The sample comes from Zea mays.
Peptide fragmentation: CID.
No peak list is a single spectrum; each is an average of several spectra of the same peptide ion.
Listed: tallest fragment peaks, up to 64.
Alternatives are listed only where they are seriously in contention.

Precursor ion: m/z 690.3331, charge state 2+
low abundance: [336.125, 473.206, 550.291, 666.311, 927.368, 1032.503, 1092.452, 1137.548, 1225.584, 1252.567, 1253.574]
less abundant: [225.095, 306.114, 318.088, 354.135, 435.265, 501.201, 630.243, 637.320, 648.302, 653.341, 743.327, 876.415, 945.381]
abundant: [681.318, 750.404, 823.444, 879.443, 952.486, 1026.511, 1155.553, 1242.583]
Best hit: HSEFEISDFLR - 0.99
Formula: C62H90N16O20
Calculated mass: 1378.6517 Da
Order not fixed by the main ion series: L10-R11
Fragment annotation: b2 225.095, b3-H2O 336.125, b3 354.135, y3 435.265, a4 473.206, b4 501.201, y4 550.291, b5 630.243, y5 637.320, prec-H2O++ 681.318, b6 743.327, y6 750.404, y7 879.443, b8-H2O 927.368, b8 945.381, y8 1026.511, b9 1092.452, y9-H2O 1137.548, y9 1155.553, y10 1242.583